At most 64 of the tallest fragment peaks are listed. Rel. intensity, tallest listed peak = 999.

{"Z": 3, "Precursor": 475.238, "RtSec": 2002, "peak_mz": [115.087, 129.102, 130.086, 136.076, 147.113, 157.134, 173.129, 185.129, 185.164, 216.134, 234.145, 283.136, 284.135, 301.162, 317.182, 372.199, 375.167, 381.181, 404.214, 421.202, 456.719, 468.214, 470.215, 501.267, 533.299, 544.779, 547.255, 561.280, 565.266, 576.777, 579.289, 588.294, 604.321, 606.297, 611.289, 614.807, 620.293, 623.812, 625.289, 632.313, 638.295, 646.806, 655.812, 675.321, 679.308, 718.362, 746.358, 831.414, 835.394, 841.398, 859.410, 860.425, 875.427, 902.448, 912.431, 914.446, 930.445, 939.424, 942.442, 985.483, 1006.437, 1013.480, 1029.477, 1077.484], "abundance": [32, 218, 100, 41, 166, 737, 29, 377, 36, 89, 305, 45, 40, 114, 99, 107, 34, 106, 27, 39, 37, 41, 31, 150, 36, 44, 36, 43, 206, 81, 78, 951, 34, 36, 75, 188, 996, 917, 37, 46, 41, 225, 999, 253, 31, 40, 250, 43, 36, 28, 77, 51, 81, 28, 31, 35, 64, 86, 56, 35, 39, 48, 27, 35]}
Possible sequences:
1. IASGRPYNPSM(ox)SK: 0.99
PTMs: oxidation on M11; Share of listed intensity explained: 80%; Backbone bonds with an ion: 10 of 12; Protein match: Betaine--homocysteine S-methyltransferase 1 (BHMT, Q93088)
Annotation: y1 = 147.11, y2 = 234.15, y3 = 381.18, y4 = 468.21, y5 = 565.27, y5^2 = 283.14, y6 = 679.31, y8 = 939.42, y8^2 = 470.22, y10^2 = 576.78, y11^2 = 620.29, y12^2 = 655.81, b2 = 185.13, y1-H2O = 129.10, y1-NH3 = 130.09, y2-H2O = 216.13, y3-CH4SO = 317.18, y4-CH4SO = 404.21, y5-CH4SO = 501.27, y5-H2O = 547.26, y8-CH4SO = 875.43, y10-CH4SO^2 = 544.78, y11-CH4SO^2 = 588.29, y11-H2O^2 = 611.29, y12-CH4SO^2 = 623.81, y12-H2O^2 = 646.81, a2 = 157.13, internal-SGR = 301.16, internal-ASGR = 372.20, internal-PYN = 375.17, imm. Y = 136.08

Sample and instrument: Organism(s): Homo sapiens. Conditions of this sample: method: Q Exactive, LC-MS/MS. The proteins were cleaved with trypsin. For these spectra the fragmentation method was HCD.